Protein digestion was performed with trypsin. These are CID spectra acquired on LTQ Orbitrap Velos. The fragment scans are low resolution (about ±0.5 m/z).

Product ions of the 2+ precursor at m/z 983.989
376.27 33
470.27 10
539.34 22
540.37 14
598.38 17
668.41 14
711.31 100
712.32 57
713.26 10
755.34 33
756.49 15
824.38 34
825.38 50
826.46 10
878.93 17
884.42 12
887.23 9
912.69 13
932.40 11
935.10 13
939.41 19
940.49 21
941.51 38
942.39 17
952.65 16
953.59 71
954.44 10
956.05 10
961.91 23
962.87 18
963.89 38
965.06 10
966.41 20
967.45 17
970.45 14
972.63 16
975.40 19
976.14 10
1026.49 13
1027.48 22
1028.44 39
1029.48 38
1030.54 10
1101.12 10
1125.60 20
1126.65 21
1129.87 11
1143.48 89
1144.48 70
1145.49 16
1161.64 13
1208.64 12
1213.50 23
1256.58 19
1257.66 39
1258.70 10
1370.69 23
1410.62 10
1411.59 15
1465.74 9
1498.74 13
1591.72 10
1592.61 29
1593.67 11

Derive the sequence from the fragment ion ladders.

Given a precursor m/z of 983.989 and a charge of 2+, the neutral mass equals 1965.963 Da.

Beginning at water plus a proton (19.018), read the y ions from the C-terminus:
y1 376.27: +357.25 = K(+229.16)
y2 539.34: +163.07 = Y
y3 668.41: +129.07 = E
y4 755.34: +86.93 = S
y5 884.42: +129.08 = E
y6 941.51: +57.09 = G
y7 1028.44: +86.93 = S
y8 1143.48: +115.04 = D
y9 1256.58: +113.10 = L/I
Gap between the last y ion and the whole peptide (MH+): 710.39 = residues left unassigned

We read the b series from the N-terminus, starting from a proton (1.007):
b ion 470.27: +469.26 = residues left unassigned
b ion 598.38: +128.11 = Q
b ion 711.31: +112.93 = L/I
b ion 824.38: +113.07 = L/I
b ion 939.41: +115.03 = D
b ion 1026.49: +87.08 = S
b ion 1591.72: +565.23 = residues left unassigned
Delta (MH+ - H2O - last b): 357.24 = K(+229.16)

That gives <469.26>QLLDSGESEYK(tmt); these steps do not settle the rest. Read L as L or I.

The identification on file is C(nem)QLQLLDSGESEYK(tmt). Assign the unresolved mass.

469.26 Da is C(nem)QL, whose residues add up to 469.200.
Total: 1965.956 Da calculated, 1965.963 Da from the precursor.

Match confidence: 99%
Assigned peaks: 376.27 (y1) | 470.27 (b3) | 539.34 (y2) | 598.38 (b4) | 668.41 (y3) | 711.31 (b5) | 712.32 (b5 M+1) | 755.34 (y4) | 756.49 (y4 M+1) | 824.38 (b6) | 884.42 (y5) | 939.41 (b7) | 941.51 (y6) | 942.39 (y6 M+1) | 1026.49 (b8) | 1028.44 (y7) | 1143.48 (y8) | 1144.48 (y8 M+1) | 1256.58 (y9) | 1410.62 (b12-H2O) | 1411.59 (b12-NH3) | 1591.72 (b13)